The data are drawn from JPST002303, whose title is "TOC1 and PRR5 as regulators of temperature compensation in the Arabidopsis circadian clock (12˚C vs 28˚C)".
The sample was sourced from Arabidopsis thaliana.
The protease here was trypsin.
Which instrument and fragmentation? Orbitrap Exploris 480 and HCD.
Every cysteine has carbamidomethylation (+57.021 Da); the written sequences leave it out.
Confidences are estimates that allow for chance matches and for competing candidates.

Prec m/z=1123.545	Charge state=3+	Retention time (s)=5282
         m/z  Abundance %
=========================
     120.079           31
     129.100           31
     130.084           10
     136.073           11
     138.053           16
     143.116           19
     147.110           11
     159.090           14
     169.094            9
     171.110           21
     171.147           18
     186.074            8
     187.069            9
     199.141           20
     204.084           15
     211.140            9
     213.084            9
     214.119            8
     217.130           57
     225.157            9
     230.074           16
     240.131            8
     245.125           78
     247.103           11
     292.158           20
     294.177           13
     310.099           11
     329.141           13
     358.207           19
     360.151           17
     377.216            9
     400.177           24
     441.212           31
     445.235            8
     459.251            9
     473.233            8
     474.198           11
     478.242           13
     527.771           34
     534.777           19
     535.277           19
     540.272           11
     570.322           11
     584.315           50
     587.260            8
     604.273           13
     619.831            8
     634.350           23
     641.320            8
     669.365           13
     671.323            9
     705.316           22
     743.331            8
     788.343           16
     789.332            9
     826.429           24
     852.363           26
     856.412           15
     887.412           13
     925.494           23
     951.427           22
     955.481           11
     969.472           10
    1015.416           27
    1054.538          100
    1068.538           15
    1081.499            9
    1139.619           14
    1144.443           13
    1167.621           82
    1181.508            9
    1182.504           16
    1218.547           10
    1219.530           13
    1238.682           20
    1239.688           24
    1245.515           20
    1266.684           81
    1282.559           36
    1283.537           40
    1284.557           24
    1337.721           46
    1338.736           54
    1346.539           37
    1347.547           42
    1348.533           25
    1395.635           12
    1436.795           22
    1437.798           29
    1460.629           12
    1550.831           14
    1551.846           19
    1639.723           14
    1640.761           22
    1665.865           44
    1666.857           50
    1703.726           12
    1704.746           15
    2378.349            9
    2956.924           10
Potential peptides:
1. VVLQRDDVELVAVNDPFITTEYM(ox)TYM(ox)FK, fairly confident
Mods: oxidation on M23 and oxidation on M26
Monoisotopic mass: 3367.6356 Da
Matched intensity: 55%
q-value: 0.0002
Measured neutral mass: 3367.613 Da
Peak annotations: 120.079: Imm-F; 129.100: y1-18; 130.084: y1-17; 136.073: Imm-Y; 147.110: y1; 171.147: a2; 199.141: b2; 294.177: y2; 329.141: int. VND; 358.207: int. PFI; 360.151: int. DPF; 400.177: int. AVND; 441.212: y3; 459.251: int. PFIT; 473.233: int. DPFI; 527.771: b9(2+); 540.272: y4-64; 584.315: b10(2+); 604.273: y4; 641.320: y5-64; 669.365: b12(2+); 705.316: y5; 826.429: b7; 852.363: y6; 925.494: b8; 955.481: b17(2+); 1015.416: y7; 1054.538: b9; 1139.619: a10; 1144.443: y8; 1167.621: b10; 1181.508: y9-64; 1245.515: y9; 1266.684: b11; 1337.721: b12; 1346.539: y10; 1347.547: y10 isotope; 1395.635: y11-64; 1436.795: b13; 1437.798: b13 isotope; 1550.831: b14; 1551.846: b14 isotope; 1665.865: b15; 1666.857: b15 isotope; 1703.726: y13